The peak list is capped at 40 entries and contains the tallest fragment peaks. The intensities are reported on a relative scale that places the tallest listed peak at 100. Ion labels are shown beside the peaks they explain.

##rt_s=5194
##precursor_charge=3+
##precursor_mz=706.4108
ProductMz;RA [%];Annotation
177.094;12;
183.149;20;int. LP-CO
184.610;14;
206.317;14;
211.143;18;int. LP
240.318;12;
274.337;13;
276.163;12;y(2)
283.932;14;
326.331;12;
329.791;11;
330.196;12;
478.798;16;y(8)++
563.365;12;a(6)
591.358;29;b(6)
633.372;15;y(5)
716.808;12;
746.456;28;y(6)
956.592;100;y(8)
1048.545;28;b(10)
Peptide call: HGVLALVDENLPIIMILTR (strong)
PTMs: none | Elemental formula: C96H165N25O26S | Calculated mass: 2116.2078 Da | Error: +1.3 ppm | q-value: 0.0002 | Protein: glutamine--fructose-6-phosphate transaminase (isomerizing) (ASPBRDRAFT_208488, A0A1L9UGQ4) | Location: 590-608 | Precursor neutral mass: 2116.211 Da

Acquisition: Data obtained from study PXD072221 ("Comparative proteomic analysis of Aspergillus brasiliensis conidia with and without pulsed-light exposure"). The sample is from Aspergillus brasiliensis CBS 101740. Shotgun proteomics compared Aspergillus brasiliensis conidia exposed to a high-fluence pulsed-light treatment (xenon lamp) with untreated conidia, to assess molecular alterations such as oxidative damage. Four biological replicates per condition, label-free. Conditions of this sample: strain: CBS 101740; material: conidia; treatment: pulsed light; dose: 1.24 J/cm2. The enzyme used for digestion was trypsin. The instrument was Q Exactive HF.